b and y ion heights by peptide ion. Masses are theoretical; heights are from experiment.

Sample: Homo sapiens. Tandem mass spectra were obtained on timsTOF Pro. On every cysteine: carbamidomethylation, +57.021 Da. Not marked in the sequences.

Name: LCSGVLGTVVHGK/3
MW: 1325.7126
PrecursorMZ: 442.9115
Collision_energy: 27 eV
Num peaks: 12
274.12 337 b_2
341.19 687 y_3
361.15 125 b_3
418.18 999 b_4
440.26 162 y_4
517.24 799 b_5
539.33 861 y_5
640.38 325 y_6
687.35 275 b_7
697.40 737 y_7
788.40 275 b_8
810.48 125 y_8

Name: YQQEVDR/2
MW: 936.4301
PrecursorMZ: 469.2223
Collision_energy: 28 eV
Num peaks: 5
290.15 273 y_2
389.21 116 y_3
518.26 484 y_4
646.32 999 y_5
774.37 126 y_6

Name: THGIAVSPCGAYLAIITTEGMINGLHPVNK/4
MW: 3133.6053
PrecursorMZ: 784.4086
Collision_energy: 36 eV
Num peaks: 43
261.16 296 y_2
296.14 308 b_3
333.68 851 b_7^2
360.22 604 y_3
409.22 358 b_4
457.28 703 y_4
462.22 123 b_9^2
480.26 925 b_5
490.73 999 b_10^2
526.25 259 b_11^2
579.32 752 b_6
590.32 333 y_11^2
594.34 136 y_5
607.78 740 b_12^2
654.84 493 y_12^2
664.33 666 b_13^2
666.36 407 b_7
699.85 851 b_14^2
705.36 863 y_13^2
707.42 567 y_6
755.89 308 y_14^2
756.39 679 b_15^2
763.41 432 b_8
764.44 555 y_7
812.43 308 y_15^2
812.93 888 b_16^2
868.97 518 y_16^2
878.48 789 y_8
904.49 888 y_17^2
923.44 481 b_9
961.03 444 y_18^2
980.46 136 b_10
991.57 740 y_9
1042.56 740 y_19^2
1051.50 296 b_11
1106.59 419 y_21^2
1122.61 617 y_10
1179.63 469 y_11
1214.56 469 b_12
1214.60 666 b_24^2
1398.68 493 b_14
1510.77 259 y_14
1511.77 456 b_15

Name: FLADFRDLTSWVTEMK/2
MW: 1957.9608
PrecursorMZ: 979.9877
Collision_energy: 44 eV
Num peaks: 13
261.16 372 b_2
278.15 689 y_2
407.20 635 y_3
447.22 349 b_4
508.24 364 y_4
607.31 457 y_5
793.39 619 y_6
865.42 178 b_7
880.42 155 y_7
981.47 999 y_8
1079.55 178 b_9
1166.58 333 b_10
1352.66 248 b_11